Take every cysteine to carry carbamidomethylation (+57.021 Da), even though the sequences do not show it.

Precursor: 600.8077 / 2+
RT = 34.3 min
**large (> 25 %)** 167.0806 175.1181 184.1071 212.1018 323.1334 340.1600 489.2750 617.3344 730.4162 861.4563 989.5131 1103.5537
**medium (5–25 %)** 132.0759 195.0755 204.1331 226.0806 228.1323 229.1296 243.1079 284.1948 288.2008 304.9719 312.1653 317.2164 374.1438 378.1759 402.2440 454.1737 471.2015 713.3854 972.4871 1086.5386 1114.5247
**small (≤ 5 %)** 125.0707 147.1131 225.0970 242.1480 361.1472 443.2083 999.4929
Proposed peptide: PNQMLQSNLR
Confidence: almost certain
Modified residues: none
Calculated monoisotopic mass: 1199.6081 Da
Intensity explained: 83%
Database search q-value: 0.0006
Protein: PNMA family member 6E (Pnma6e, A0A140LIU8)
Location: 578-587
Taxon: Mus musculus
Neutral mass: 1199.601 Da
Residues the ladder does not order: none
Annotated peaks:
* 212.1018 = b2
* 730.4162 = y6
* 617.3344 = y5
* 340.1600 = b3
* 861.4563 = y7
* 989.5131 = y8
* 1103.5537 = y9
* 489.2750 = y4
* 323.1334 = b3-NH3
* 184.1071 = a2
* 175.1181 = y1
* 243.1079 = internal NQ
* 972.4871 = y8-NH3
* 1086.5386 = y9-NH3
* 454.1737 = b4-NH3
* 471.2015 = b4
* 402.2440 = y3
* 195.0755 = b2-NH3
* 288.2008 = y2
* 312.1653 = a3
* 228.1323 = internal NL
* 713.3854 = y6-NH3
* 443.2083 = a4
* 242.1480 = internal LQ

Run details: The sample is from Mus musculus. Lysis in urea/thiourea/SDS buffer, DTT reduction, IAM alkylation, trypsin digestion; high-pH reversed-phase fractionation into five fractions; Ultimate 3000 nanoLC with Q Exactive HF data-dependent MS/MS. Proteolysis was carried out with trypsin. Recorded with HCD fragmentation (instrument: Q Exactive HF).